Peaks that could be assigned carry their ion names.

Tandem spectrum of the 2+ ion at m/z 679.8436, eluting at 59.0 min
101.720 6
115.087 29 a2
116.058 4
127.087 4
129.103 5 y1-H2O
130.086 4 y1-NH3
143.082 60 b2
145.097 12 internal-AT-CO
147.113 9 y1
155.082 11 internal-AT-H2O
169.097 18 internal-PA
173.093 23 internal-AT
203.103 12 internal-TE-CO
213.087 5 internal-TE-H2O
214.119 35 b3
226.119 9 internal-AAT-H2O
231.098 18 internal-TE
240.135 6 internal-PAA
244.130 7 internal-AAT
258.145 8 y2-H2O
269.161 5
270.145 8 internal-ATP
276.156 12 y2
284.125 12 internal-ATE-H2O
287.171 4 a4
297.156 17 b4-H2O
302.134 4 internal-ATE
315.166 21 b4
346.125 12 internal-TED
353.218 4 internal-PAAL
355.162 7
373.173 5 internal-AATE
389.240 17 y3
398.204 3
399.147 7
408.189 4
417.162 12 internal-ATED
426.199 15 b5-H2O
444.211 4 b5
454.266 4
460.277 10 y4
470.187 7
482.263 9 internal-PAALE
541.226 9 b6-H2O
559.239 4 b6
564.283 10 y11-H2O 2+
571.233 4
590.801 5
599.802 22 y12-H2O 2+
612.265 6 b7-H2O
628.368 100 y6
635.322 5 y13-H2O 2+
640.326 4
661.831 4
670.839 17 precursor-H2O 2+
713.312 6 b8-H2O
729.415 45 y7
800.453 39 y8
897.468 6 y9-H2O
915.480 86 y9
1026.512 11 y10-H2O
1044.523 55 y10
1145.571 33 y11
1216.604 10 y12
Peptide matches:
* AAATEDATPAALEK (prob. 99%)
Elemental formula: C57H95N15O23
Calculated monoisotopic mass: 1357.6725 Da
Share of listed intensity explained: 93%
Bond coverage: 11 of 13
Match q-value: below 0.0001
Neutral mass: 1357.673 Da
Residues whose order the peaks leave open: P9-A10

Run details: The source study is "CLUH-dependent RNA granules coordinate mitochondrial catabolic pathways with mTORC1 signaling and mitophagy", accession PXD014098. In terms of species, the sample is from Mus musculus. Proteins extracted in 4% SDS, acetone precipitated, reduced/alkylated, LysC/trypsin digested, SDB-RPS StageTip desalted; Easy nLC 1000 with 50 cm C18 column, 240 min gradient, Q Exactive Plus DDA top10 HCD; MaxQuant LFQ. Recorded for this sample: material: primary hepatocytes; genotype: liver-specific Cluh knockout. Peptides were generated by digestion with trypsin. Fragmentation was carried out by HCD.